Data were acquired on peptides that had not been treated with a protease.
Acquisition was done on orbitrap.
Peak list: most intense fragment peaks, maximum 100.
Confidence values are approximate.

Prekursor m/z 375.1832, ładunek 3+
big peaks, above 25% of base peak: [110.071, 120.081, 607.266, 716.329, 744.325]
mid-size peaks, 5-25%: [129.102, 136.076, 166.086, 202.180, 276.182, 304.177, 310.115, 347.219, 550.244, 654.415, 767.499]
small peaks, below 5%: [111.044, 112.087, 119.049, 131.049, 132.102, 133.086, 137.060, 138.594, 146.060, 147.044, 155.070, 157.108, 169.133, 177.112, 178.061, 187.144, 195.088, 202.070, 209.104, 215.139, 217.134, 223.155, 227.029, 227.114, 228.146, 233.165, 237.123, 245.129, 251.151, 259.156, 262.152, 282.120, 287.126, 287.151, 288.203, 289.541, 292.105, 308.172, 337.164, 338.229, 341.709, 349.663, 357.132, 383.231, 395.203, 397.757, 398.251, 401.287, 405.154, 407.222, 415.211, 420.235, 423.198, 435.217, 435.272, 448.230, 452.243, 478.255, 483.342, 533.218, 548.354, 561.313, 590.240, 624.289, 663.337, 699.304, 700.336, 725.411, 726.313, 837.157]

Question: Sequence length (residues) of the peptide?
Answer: Length: 9 residues.

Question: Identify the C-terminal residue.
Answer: The residue is phenylalanine (F).

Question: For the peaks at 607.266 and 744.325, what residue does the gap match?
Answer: Taking the difference yields 137.059, in agreement with histidine (H), residue mass 137.059.

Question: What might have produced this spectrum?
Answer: RFMDGHITF
Estimated confidence: almost certain, 99%
Other contenders: n/a

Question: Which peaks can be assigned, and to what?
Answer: 110.071 (immonium H); 112.087 (immonium R-NH3); 120.081 (immonium F); 166.086 (y1); 187.144 (IT-CO internal); 195.088 (GH internal); 209.104 (b3-H2O^2+); 215.139 (IT internal); 223.155 (HI-CO internal); 251.151 (HI internal); 276.182 (a2); 287.151 (b2-NH3); 304.177 (b2); 308.172 (GHI internal); 310.115 (DGH internal); 407.222 (a3); 423.198 (DGHI internal); 435.217 (b3); 533.218 (b4-NH3); 550.244 (b4); 590.240 (b5-NH3); 607.266 (b5); 716.329 (a6); 726.313 (b6-H2O); 744.325 (b6)

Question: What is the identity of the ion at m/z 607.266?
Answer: m/z 607.266 corresponds to b5, i.e. the first 5 residues (RFMDG), charge 1+.